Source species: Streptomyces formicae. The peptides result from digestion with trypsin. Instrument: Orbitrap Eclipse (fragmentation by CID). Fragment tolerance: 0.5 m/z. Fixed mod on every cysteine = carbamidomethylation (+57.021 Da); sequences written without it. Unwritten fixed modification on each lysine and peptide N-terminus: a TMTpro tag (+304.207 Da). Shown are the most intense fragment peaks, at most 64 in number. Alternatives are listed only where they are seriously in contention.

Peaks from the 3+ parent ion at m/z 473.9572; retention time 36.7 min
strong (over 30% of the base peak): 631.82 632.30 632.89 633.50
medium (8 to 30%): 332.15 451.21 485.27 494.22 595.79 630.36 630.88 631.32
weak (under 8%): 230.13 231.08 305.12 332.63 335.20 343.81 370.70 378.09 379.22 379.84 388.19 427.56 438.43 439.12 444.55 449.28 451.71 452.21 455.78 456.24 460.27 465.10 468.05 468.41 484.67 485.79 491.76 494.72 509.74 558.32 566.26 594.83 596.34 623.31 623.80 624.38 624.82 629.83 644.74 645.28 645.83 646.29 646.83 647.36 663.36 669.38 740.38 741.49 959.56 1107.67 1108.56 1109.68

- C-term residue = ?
  Residue: lysine (K).

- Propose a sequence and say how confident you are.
  RPAGAPDK
Confidence: 0.99
Could also be: nothing close

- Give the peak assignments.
  y1 at 451.21, y2 at 566.26, y3 at 663.36, y3^2 at 332.15, y7 at 959.56, b4^2 at 343.81, b5^2 at 379.22, b7^2 at 485.27, y3-NH3 at 646.29, b4-NH3 at 669.38, b5-NH3 at 740.38, parent-H2O^3 at 468.05, b5-NH3+i at 741.49

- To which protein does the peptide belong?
  Enoyl-CoA hydratase / 3-hydroxyacyl-CoA dehydrogenase / 3-hydroxybutyryl-CoA epimerase (KY5_6197c, A0A291QIE8), residues 326 to 333; number of other genes with the same peptide: 1.

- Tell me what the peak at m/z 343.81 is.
  What appears at m/z 343.81 is b4^2, namely the first 4 residues (RPAG), charge 2+.